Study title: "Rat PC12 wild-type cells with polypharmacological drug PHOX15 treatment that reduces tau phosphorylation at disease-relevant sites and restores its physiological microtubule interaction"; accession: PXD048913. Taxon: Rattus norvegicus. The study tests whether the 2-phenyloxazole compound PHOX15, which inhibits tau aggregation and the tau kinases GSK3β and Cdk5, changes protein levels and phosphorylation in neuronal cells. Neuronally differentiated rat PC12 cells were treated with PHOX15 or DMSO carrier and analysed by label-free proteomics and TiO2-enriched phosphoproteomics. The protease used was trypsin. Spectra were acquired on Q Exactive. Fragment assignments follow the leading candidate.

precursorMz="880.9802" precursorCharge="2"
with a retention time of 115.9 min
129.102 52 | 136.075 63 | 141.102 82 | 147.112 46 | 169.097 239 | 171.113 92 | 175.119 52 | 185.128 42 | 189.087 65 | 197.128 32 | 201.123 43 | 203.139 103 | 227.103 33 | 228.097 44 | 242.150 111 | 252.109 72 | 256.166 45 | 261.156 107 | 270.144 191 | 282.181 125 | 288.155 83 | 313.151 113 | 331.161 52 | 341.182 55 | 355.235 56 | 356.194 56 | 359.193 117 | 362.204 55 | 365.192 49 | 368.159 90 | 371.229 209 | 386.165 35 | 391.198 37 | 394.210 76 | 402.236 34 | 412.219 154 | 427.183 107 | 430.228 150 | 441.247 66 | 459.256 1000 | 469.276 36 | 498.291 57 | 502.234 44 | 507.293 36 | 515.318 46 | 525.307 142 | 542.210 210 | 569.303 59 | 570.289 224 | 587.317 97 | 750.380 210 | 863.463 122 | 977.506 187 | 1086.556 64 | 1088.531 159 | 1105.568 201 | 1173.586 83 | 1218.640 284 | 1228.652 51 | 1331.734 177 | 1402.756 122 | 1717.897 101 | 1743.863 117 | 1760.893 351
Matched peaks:
y1-H2O 129.102
Y immonium 136.075
y1 147.112
internal VA 171.113
internal AL 185.128
b2 189.087
internal TV 201.123
internal LQ 242.150
internal AAL 256.166
y3 261.156
b3-H2O 270.144
b3 288.155
internal PTGG 313.151
b4-H2O 341.182
internal LLQ 355.235
internal LQN 356.194
b4 359.193
y4 362.204
internal NLY 391.198
a5 402.236
b5-H2O 412.219
b5 430.228
y5-H2O 441.247
y5 459.256
internal LLQN 469.276
b6-H2O 525.307
y6-H2O 569.303
y6-NH3 570.289
y6 587.317
y7 750.380
y8 863.463
y9 977.506
y10-NH3 1088.531
y10 1105.568
y11 1218.640
y12 1331.734
Possible sequences:
1. STVAALLQNLYQPTGGK, probability 99%
Formula: C78H129N21O25
Monoisotopic mass: 1759.9468 Da
Error: -0.6 ppm
Intensity explained: 64%
Backbone bonds with an ion: 14 of 16
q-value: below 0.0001
Order not fixed by the main ion series: S1-T2